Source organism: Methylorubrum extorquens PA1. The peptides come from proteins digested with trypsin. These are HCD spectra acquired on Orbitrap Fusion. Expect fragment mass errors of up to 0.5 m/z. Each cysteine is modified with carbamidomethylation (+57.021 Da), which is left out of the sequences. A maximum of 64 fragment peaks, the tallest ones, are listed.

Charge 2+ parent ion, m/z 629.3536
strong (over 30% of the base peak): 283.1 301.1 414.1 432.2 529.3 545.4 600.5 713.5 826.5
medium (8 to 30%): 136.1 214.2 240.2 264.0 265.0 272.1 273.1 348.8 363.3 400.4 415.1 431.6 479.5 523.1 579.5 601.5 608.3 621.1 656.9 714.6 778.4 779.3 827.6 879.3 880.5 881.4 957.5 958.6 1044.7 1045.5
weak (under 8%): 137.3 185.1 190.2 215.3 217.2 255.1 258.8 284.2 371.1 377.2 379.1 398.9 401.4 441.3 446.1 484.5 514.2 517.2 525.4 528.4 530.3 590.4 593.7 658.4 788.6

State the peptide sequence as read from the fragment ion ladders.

Precursor m/z = 629.3536, charge = 2+, neutral mass = 1256.693 Da.

Take water plus a proton (19.018) as the start and read the y series from the C-terminus:
y2 272.1: +253.1 = a gap (could be P + R, in either order)
y3 400.4: +128.3 = K/Q
y4 529.3: +128.9 = E
y5 600.5: +71.2 = A
y6 713.5: +113.0 = L/I
y7 826.5: +113.0 = L/I
y8 957.5: +131.0 = M
y9 1044.7: +87.2 = S
What remains between the final y ion and the whole peptide (MH+)? 213.0 = a gap (could be G + R, or N + V, in either order)

b series, N-terminal end first, starting from the mass of a proton (1.007):
b2 214.2: +213.2 = a gap (could be G + R, or N + V, in either order)
b3 301.1: +86.9 = S
b4 432.2: +131.1 = M
b5 545.4: +113.2 = L/I
b6 658.4: +113.0 = L/I

Result: {213.2}SMLLAE(K/Q){253.1}, incomplete where a mass is shown. L = Leu or Ile.

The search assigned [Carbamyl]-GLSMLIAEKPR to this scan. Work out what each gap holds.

[Carbamyl]-GL accounts for the 213.2 gap (calc. 213.111).
PR accounts for the 253.1 gap (calc. 253.154).
Its calculated mass is 1256.691 Da, and the precursor gives 1256.693.

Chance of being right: 85%
Annotated peaks: 272.1 = y2, 400.4 = y3, 529.3 = y4, 600.5 = y5, 713.5 = y6, 826.5 = y7, 957.5 = y8, 479.5 = y8^2, 1044.7 = y9, 523.1 = y9^2, 579.5 = y10^2, 214.2 = b2, 301.1 = b3, 432.2 = b4, 545.4 = b5, 658.4 = b6, 255.1 = y2-NH3, 283.1 = b3-H2O, 414.1 = y7^2 or b4-H2O, 530.3 = y4 isotope, 601.5 = y5 isotope, 714.6 = y6 isotope, 827.6 = y7 isotope, 958.6 = y8 isotope, 1045.5 = y9 isotope